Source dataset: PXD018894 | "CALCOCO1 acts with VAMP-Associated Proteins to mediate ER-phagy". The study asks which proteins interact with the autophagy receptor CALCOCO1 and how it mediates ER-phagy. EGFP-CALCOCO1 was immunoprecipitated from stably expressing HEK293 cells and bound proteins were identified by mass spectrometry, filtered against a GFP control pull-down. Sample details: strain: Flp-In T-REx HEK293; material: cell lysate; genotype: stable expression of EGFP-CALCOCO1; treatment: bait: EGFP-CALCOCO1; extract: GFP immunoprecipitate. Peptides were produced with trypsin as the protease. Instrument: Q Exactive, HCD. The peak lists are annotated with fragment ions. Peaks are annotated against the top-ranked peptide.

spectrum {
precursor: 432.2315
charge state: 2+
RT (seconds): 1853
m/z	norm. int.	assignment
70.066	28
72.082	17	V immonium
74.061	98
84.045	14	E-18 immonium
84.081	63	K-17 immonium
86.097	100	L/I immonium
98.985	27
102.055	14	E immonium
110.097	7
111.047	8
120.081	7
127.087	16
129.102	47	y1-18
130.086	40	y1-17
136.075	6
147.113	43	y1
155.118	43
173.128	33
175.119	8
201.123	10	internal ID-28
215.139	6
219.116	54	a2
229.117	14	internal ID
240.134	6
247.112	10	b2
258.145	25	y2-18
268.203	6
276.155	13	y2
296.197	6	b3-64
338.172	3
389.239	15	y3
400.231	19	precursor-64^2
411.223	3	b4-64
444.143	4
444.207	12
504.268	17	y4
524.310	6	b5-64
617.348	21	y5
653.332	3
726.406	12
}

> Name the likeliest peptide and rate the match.
M[Oxidation]VIDLEK
Confidence: 99%

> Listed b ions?
b2.

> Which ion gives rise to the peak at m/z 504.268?
At m/z 504.268 the ion is y4, which denotes the last 4 residues (DLEK), charge 1+.

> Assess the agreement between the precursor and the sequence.
Calc. m/z 432.2308, error +1.7 ppm.

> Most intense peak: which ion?
What appears at m/z 86.097 is L/I immonium, namely the immonium ion of leucine or isoleucine.